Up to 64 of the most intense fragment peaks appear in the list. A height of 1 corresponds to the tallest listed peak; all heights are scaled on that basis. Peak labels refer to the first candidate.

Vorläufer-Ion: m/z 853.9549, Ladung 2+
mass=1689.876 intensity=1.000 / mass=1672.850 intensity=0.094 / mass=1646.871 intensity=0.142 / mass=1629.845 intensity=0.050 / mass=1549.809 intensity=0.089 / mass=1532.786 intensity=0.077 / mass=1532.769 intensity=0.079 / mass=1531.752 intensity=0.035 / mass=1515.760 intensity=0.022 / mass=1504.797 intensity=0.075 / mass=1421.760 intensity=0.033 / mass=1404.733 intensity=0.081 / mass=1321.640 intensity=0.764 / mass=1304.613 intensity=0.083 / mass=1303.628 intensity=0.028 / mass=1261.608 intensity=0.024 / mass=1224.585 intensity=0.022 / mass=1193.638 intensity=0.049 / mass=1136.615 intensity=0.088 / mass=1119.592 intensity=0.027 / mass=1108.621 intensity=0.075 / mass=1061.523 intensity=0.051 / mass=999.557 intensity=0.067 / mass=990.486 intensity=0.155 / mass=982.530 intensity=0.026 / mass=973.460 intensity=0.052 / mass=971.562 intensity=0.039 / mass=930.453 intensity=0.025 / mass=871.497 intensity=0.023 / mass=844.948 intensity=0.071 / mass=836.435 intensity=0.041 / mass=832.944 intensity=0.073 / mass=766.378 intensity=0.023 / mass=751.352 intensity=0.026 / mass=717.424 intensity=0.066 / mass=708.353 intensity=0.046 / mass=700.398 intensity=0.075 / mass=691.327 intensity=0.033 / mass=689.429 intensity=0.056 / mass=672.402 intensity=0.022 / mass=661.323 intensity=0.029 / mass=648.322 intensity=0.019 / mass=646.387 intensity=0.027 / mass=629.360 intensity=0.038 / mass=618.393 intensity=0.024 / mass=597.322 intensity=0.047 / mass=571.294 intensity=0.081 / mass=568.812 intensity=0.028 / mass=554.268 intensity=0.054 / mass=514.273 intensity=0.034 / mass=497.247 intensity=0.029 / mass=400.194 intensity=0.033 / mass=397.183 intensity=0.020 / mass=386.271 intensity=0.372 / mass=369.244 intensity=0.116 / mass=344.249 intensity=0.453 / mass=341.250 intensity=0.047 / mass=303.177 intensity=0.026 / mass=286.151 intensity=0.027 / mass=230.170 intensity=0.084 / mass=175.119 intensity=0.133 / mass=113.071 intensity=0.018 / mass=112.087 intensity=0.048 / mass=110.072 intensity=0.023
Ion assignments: 175.119 [y1 +R]; 303.177 [y2 +Q]; 514.273 [y4 +PN]; 571.294 [y5 +G]; 708.353 [y6 +H]; 990.486 [y9 +PGQ]; 1061.523 [y10 +A]; 1224.585 [y11 +Y]; 1321.640 [y12 +P]; 661.323 [y12++]; 386.271 [b1 +[+229.1629]-R]; 646.387 [b3 +PY]; 717.424 [b4 +A]; 871.497 [b6 +PG]; 999.557 [b7 +Q]; 1136.615 [b8 +H]; 568.812 [b8++]; 1193.638 [b9 +G]; 597.322 [b9++]; 1404.733 [b11 +PN]; 1532.786 [b12 +Q]; 286.151 [y2-NH3]; 400.194 [y3-NH3]; 497.247 [y4-NH3]; 554.268 [y5-NH3]; 691.327 [y6-NH3]; 973.460 [y9-NH3]; 1304.613 [y12-NH3]; 629.360 [b3-NH3]; 700.398 [b4-NH3]; 982.530 [b7-NH3]; 1119.592 [b8-NH3]; 1515.760 [b12-NH3]; 618.393 [a3]; 689.429 [a4]; 971.562 [a7]; 1108.621 [a8]; 1504.797 [a12]; 844.948 [prec-H2O++]; 397.183 [internal GPNQ]; 110.072 [imm(H)]; 112.087 [imm(R-NH3)]; 230.170 [tag ion]
Candidate peptides:
* [+229.1629]-RPYAPGQHGPNQR | confident, 99%
Modified residues: a TMT 6/10/11-plex tag on the N-terminus
Elemental formula: C71[13C]4H116N25[15N]O20
Theoretical neutral mass: 1705.8964 Da
Error: -0.7 ppm
Bond coverage: 10 of 12
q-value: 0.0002
Organism: Staphylococcus aureus
Order not fixed by the main ion series: P5-G6, P10-N11

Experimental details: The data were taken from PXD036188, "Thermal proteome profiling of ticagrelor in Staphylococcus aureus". The sample is from Staphylococcus aureus. Conditions of this sample: tmt mix: ticagrelor doses and temperatures (2D thermal proteome profiling). Protein digestion was performed with trypsin. The instrument used was Q Exactive.